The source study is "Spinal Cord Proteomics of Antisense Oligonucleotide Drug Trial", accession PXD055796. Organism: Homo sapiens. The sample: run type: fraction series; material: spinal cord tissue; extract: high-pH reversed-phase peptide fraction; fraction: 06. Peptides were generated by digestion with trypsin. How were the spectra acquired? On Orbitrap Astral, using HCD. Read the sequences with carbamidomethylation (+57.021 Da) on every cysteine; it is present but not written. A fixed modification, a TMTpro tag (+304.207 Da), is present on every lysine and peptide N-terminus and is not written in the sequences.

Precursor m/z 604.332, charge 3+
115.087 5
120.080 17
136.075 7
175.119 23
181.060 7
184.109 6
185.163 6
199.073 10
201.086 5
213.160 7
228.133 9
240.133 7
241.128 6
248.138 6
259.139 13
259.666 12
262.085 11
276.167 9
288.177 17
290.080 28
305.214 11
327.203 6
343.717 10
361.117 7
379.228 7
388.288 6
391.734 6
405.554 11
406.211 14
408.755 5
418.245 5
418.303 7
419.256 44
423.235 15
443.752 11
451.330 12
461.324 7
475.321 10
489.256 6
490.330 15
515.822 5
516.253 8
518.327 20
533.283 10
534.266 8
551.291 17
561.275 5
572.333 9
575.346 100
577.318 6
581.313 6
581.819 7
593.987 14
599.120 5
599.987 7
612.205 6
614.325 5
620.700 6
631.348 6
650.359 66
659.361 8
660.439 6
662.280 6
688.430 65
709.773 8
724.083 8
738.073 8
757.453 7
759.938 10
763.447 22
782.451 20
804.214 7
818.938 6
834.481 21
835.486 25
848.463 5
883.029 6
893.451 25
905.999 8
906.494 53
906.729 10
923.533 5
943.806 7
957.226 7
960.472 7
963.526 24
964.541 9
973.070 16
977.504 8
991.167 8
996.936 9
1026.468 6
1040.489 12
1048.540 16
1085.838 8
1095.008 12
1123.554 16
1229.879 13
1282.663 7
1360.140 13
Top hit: NVGLCEAIVQFTR
Match probability: 99%
Modified residues: only the fixed ones
Monoisotopic mass: 1809.9732 Da
Cleavages seen: 12 of 12
Measured neutral mass: 1809.974 Da
Interpreted peaks: 120.080 -> F immonium; 175.119 -> y1; 185.163 -> int(IV-CO); 201.086 -> int(EA); 213.160 -> int(IV); 228.133 -> int(VQ); 259.139 -> y2-NH3; 262.085 -> int(CE-CO); 276.167 -> y2; 290.080 -> int(CE); 305.214 -> tag ion; 361.117 -> int(CEA); 406.211 -> y3-NH3; 419.256 -> b1; 423.235 -> y3; 490.330 -> a2; 518.327 -> b2; 533.283 -> y4-H2O; 534.266 -> y4-NH3; 551.291 -> y4; 575.346 -> b3; 650.359 -> y5; 660.439 -> a4; 688.430 -> b4; 763.447 -> y6; 834.481 -> y7; 848.463 -> b5; 960.472 -> b6-NH3; 963.526 -> y8; 977.504 -> b6; 1048.540 -> b7; 1123.554 -> y9